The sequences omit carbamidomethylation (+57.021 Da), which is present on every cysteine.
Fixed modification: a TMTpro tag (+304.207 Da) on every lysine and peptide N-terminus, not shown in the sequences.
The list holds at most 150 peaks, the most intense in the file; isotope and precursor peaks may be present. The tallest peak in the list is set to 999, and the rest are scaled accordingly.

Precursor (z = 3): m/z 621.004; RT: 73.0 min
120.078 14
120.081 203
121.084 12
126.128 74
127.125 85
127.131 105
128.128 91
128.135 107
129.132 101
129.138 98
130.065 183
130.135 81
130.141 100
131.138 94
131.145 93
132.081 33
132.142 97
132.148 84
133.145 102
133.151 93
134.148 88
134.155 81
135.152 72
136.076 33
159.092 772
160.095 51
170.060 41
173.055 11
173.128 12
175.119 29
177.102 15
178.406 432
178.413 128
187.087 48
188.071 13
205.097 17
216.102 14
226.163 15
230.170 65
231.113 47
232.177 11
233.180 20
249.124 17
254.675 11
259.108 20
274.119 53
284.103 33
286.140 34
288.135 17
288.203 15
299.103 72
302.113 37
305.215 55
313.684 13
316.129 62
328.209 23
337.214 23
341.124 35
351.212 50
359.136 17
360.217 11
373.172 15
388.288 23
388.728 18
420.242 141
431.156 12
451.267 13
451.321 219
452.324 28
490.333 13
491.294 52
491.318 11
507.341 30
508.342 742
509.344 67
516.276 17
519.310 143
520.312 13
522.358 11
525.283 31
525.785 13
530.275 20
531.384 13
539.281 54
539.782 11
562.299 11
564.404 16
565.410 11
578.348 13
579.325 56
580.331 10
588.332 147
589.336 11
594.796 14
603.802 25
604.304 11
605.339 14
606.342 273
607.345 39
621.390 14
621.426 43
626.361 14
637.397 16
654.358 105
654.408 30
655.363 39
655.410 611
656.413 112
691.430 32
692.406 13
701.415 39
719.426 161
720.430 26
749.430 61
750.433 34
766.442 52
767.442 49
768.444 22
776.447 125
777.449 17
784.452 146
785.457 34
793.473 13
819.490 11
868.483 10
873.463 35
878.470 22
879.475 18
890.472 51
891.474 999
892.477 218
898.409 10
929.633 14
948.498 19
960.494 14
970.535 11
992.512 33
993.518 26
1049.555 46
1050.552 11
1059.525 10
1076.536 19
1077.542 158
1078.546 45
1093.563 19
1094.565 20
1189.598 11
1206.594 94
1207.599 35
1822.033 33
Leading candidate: DVSLGDWEFGK
Est. probability: 0.99
Lower-ranked matches: none
Explained intensity: 73%; Bond coverage: 10 of 10; Species: Homo sapiens; Precursor neutral mass: 1859.990 Da; Order not fixed by the main ion series: none
Fragment assignments:
b(6)+	891.474
immonium W	159.092
y(2)+	508.342
y(3)+	655.410
b(3)+	606.342
y(1)+	451.321
b(6)+ iso1	892.477
immonium F	120.081
b(4)+	719.426
b(3)-H2O+	588.332
y(4)+	784.452
b(2)+	519.310
b(1)+	420.242
b(5)+	776.447
y(3)+ iso1	656.413
reporter	128.135
reporter	127.131
reporter	133.145
reporter	129.132
reporter	130.141
reporter	129.138
reporter	132.142
b(8)+	1206.594
reporter	131.138
reporter	131.145
reporter	133.151
reporter	128.128
reporter	134.148
reporter	127.125
reporter	132.148
reporter	130.135
reporter	134.155
reporter	126.128
reporter	135.152
y(2)+ iso1	509.344
int(WE)	316.129
tag ion	305.215
int(DW-CO)	274.119
y(4)-H2O+	766.442
immonium W iso1	160.095
y(4)-H2O+ iso1	767.442
b(3)+ iso1	607.345
b(4)-H2O+	701.415
int(DW)	302.113
b(6)-H2O+	873.463
b(8)+ iso1	1207.599
int(LGD)	286.140
y(4)+ iso1	785.457
a(4)+	691.430
y(1)+ iso1	452.324
b(4)+ iso1	720.430
y(3)++	328.209
y(4)-H2O+ iso2	768.444
int(WE-CO)	288.135
int(FG)	205.097
b(5)+ iso1	777.449
int(GDW)	359.136
y(3)-H2O+	637.397
int(FG-CO)	177.102
y(1)++	226.163
int(SLGD)	373.172
y(2)-H2O+	490.333
a(3)+	578.348
b(2)+ iso1	520.312
immonium F iso1	121.084
int(DWE)	431.156
y(5)+	970.535
a(2)+	491.318
y(2)++	254.675
int(GD)	173.055
b(3)-H2O+ iso1	589.336

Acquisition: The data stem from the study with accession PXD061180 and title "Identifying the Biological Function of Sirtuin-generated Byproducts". The biological material was derived from Homo sapiens. Conditions of this sample: strain: HCT116; material: cell lysate; extract: soluble fraction after 48-58 °C heat gradient; multiplexed treatments: water control, O-acetyl-ADP-ribose, ADP-ribose, nicotinamide, NAD, AMP (1 mM each). enzyme=trypsin. Instrument: Orbitrap Fusion Lumos (fragmentation by HCD).